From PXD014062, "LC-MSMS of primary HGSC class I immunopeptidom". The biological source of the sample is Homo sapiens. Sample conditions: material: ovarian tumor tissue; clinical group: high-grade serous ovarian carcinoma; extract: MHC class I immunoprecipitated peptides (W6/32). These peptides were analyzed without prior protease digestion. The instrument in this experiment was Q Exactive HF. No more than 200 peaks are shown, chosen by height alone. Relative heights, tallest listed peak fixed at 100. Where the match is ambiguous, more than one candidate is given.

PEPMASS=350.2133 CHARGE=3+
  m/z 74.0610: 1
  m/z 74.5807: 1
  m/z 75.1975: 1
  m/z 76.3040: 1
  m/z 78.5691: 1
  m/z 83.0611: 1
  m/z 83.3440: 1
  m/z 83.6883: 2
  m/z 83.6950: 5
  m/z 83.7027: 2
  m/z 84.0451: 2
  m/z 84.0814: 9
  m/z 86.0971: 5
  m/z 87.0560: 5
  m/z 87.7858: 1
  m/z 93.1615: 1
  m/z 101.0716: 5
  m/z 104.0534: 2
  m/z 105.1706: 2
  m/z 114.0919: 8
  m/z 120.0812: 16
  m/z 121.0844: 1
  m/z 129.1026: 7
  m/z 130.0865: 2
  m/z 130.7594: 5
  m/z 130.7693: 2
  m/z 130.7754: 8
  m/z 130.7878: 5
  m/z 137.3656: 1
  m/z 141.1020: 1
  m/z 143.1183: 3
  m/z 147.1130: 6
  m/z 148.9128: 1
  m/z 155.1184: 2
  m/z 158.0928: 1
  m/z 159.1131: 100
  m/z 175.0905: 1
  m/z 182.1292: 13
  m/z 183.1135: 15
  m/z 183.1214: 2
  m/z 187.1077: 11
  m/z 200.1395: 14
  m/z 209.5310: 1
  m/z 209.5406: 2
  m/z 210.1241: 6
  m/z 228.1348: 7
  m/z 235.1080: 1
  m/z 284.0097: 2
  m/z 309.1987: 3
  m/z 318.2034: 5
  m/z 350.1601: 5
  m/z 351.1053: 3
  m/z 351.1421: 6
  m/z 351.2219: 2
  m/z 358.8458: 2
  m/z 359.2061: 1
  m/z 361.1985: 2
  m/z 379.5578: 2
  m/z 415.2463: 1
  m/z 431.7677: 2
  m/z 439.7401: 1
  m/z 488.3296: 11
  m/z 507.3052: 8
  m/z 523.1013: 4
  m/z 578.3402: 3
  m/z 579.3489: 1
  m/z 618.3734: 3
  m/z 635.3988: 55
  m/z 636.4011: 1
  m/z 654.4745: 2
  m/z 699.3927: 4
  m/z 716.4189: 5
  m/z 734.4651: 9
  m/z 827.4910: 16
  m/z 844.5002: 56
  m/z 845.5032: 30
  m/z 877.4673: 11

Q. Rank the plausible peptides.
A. SVQVFGRKK
Reliability: 99%

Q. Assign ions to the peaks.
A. 74.0610 [y1²⁺]; 84.0451 [imm Q-NH3]; 84.0814 [imm K-NH3]; 101.0716 [imm Q]; 120.0812 [imm F]; 121.0844 [imm F isotope]; 129.1026 [y1-H2O]; 130.0865 [y1-NH3]; 147.1130 [y1]; 159.1131 [a2]; 187.1077 [b2]; 200.1395 [VQ-CO internal]; 228.1348 [VQ internal]; 318.2034 [y5²⁺]; 361.1985 [FGR internal]; 431.7677 [y7²⁺]; 488.3296 [y4]; 618.3734 [y5-NH3]; 635.3988 [y5]; 636.4011 [y5 isotope]; 734.4651 [y6]

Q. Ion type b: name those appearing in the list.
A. b2.

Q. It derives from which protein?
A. Small ribosomal subunit protein uS9 (RPS16, P62249), residues 9 to 17.

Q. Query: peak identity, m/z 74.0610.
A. The peak at m/z 74.0610 is assigned to y1²⁺, which represents the last residue (K), charge 2+.